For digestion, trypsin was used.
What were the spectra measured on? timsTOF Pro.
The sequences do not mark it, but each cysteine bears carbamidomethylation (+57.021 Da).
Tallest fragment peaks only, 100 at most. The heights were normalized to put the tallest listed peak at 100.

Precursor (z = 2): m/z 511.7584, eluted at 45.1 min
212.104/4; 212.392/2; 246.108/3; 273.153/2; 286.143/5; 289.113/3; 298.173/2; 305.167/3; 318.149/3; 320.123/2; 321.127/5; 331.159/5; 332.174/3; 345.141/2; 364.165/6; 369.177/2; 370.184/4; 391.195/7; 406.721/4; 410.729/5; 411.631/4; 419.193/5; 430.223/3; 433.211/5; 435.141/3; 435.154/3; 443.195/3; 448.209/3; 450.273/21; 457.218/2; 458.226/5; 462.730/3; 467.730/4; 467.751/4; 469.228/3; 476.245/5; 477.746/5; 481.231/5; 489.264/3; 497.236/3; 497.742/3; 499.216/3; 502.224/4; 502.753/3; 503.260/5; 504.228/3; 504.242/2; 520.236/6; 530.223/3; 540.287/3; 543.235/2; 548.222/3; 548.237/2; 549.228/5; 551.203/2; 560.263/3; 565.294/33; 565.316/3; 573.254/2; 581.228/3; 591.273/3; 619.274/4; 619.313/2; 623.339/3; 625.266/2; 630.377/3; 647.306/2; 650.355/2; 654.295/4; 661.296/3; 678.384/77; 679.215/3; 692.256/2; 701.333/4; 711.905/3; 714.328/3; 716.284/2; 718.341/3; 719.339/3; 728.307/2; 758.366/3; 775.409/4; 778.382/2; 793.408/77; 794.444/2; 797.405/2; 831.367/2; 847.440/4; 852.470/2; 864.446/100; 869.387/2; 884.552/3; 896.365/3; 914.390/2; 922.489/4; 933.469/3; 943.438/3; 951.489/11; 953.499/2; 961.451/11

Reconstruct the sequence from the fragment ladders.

The precursor, m/z 511.7584 with charge state 2+, has neutral mass 1021.502 Da.

y ladder from the C-terminus, baseline water + proton = 19.018:
y 450.273: +431.255 = an unresolved gap
y 565.294: +115.021 = D
y 678.384: +113.090 = L/I
y 793.408: +115.024 = D
y 864.446: +71.038 = A
y 951.489: +87.043 = S
MH+ exceeds the last y ion by 71.02, corresponding to A

b ladder, starting at 1.007 for a proton, read from the N-terminus:
b 345.141: +344.134 = an unresolved gap
b 458.226: +113.085 = L/I
b 573.254: +115.028 = D
From the end of the b ladder to the whole peptide (MH+, less water): 431.24 = an unresolved gap

So far the sequence reads ASADLD[431.255], with masses in place of the unread parts. Each L may be isoleucine.

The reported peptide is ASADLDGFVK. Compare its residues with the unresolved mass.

The gap of 431.255 is GFVK, calculated 431.253.
The peptide's calculated mass is 1021.508 Da.

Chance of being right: 99%
Fragment annotation: 450.273 y4 | 565.294 y5 +D | 678.384 y6 +L | 793.408 y7 +D | 864.446 y8 +A | 951.489 y9 +S | 476.245 y9++ | 345.141 b4 | 458.226 b5 +L | 573.254 b6 +D | 775.409 y7-H2O | 933.469 y9-H2O | 467.730 y9-NH3++ | 212.104 b3-H2O | 502.753 parent-H2O++ | 286.143 internal LDG | 320.123 internal DGF | 419.193 internal DGFV | 433.211 internal LDGF